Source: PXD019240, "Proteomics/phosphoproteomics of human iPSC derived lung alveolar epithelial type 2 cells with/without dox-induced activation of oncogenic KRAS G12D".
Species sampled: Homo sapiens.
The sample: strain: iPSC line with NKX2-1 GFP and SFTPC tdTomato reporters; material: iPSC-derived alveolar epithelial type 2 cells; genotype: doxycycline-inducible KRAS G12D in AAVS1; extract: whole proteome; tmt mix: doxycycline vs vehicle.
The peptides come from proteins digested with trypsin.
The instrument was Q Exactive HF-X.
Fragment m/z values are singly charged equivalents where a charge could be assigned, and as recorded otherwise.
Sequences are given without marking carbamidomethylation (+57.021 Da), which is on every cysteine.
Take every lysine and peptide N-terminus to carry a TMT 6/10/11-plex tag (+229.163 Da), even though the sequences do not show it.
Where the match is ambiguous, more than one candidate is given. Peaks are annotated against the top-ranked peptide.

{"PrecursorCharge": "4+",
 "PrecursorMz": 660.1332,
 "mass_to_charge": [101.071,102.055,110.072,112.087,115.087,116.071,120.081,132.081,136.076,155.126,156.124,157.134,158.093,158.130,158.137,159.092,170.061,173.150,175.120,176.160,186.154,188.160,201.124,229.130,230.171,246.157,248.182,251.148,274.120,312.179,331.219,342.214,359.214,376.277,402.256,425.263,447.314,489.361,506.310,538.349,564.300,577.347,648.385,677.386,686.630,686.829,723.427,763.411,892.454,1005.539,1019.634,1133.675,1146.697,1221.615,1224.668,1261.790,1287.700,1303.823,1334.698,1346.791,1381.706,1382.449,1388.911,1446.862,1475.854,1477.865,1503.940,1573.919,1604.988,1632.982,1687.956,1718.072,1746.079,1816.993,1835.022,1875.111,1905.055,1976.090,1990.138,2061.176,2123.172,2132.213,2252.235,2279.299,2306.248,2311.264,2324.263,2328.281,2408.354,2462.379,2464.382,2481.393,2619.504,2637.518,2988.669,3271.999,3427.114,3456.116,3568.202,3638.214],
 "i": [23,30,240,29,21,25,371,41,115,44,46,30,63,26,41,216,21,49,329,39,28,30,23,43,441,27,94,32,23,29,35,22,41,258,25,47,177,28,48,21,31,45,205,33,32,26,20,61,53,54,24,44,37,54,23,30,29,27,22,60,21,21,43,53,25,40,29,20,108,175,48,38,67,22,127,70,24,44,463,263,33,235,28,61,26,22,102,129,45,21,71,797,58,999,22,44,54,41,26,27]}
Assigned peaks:
y1+	175.12
y2+	246.16
y4+	506.31
y5+	577.35
y6+	648.39
y7+	763.41
y8+	892.45
y9+	1005.54
y11+	1221.62
y12+	1334.70
b1+	359.21
b5+	1303.82
b7+	1503.94
b8+	1632.98
b9+	1746.08
b10+	1875.11
b11+	1990.14
b12+	2061.18
b13+	2132.21
b14+	2279.30
y1-NH3+	158.09
y2-NH3+	229.13
y3-NH3+	342.21
a1+	331.22
a8+	1604.99
a9+	1718.07
parent+	2637.52
Imm-E	102.06
Imm-R-NH3	112.09
Imm-F	120.08
whole tag	230.17
Suggested sequence: ETEKKISEIEDAAFLAR
Est. probability: 0.99
Modified residues: only the fixed ones | Theoretical neutral mass: 2636.4994 Da | Intensity explained: 52% | Cleavages seen: 13 of 16 | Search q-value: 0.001 | Protein: Erlin-2 (ERLIN2, O94905) | Residues: 237-253 | Observed mass: 2636.504 Da